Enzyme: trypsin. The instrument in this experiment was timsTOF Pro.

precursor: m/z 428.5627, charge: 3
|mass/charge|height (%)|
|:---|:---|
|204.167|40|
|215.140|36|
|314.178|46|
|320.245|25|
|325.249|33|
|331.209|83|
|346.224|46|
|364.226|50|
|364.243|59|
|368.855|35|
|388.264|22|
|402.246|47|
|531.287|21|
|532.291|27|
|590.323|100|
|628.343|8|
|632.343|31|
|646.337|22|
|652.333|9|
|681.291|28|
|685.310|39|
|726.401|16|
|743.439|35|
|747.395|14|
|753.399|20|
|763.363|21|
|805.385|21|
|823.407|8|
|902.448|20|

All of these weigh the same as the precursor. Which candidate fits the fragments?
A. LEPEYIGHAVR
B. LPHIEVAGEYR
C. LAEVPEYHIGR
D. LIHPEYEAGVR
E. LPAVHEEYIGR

Candidate D. Totals of matched b and y ions: 0 for A, 2 for B, 0 for C, 6 for D and 0 for E.

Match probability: 99%
Peak assignments:
- y3-NH3, 314.18
- y3, 331.21
- b3-H2O, 346.22
- y4, 402.25
- y5, 531.29
- b5, 590.32
- b6, 753.40
- y7-H2O, 805.39
- y7, 823.41
- y8-H2O, 902.45